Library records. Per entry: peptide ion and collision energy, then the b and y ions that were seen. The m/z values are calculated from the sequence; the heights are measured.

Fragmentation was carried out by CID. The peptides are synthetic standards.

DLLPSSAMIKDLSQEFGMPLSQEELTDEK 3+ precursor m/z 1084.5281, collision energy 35
342.2024 2 b3
391.1823 3 y3
492.2300 5 y4
539.7486 1 y9 2+
596.2906 1 y10 2+
605.3141 4 y5
613.3192 2 b6
644.8170 32 y11 2+
684.3563 3 b7
686.3630 2 b13 2+
710.3372 6 y12 2+
734.3567 5 y6
738.8480 6 y13 2+
750.3923 4 b14 2+
812.3821 12 y14 2+
814.9136 5 b15 2+
815.3968 9 b8
863.3993 7 y7
876.9034 3 y15 2+
888.4478 10 b16 2+
916.9586 21 b17 2+
928.4808 7 b9
940.9327 4 y16 2+
982.4788 45 b18 2+
984.4488 8 y17 2+
991.4578 8 y8
1031.0052 6 b19 2+
1040.9908 6 y18 2+
1056.5758 14 b10
1098.5043 2 y19 2+
1131.0632 3 b21 2+
1162.5518 5 y20 2+
1171.6028 1 b11
1191.5740 6 y10
1195.0925 3 b22 2+
1219.0938 3 y21 2+
1259.6139 5 b23 2+
1284.6868 10 b12
1288.6267 100 y11
1320.1326 5 y23 2+
1324.1351 5 b24 2+
1363.6486 4 y24 2+
1371.7189 5 b13
1380.6771 7 b25 2+
1407.1647 3 y25 2+
1419.6672 7 y12
1431.2010 4 b26 2+
1455.6910 51 y26 2+
1476.6886 13 y13
1488.7145 4 b27 2+
1499.7775 4 b14
1512.2330 3 y27 2+
1553.2357 3 b28 2+
1568.7750 1 y28 2+
1623.7571 5 y14
1628.8199 4 b15
1775.8884 3 b16
1832.9099 1 b17
1963.9503 7 b18

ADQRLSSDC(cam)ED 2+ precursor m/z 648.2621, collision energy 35
263.0874 4 y2
423.1180 20 y3
437.2067 3 b8 2+
471.2310 16 b4
517.2220 6 b9 2+
538.1450 12 y4
555.2300 22 y9 2+
581.7433 100 b10 2+
584.3151 41 b5
612.7435 3 y10 2+
625.1770 32 y5
671.3471 49 b6
712.2090 22 y6
758.3792 22 b7
825.2931 12 y7
873.4061 36 b8
981.3942 5 y8
1033.4368 26 b9
1109.4528 1 y9
1162.4794 1 b10

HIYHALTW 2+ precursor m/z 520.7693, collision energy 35
205.0972 47 y1
251.1503 13 b2
276.1399 17 b4 2+
306.1448 74 y2
311.6584 21 b5 2+
314.1661 2 y5 2+
368.2005 36 b6 2+
395.6978 20 y6 2+
414.2136 10 b3
419.2289 89 y3
452.2398 19 y7 2+
490.2660 20 y4
551.2725 46 b4
622.3096 38 b5
627.3250 23 y5
735.3937 100 b6
790.3882 24 y6
836.4413 44 b7
903.4723 6 y7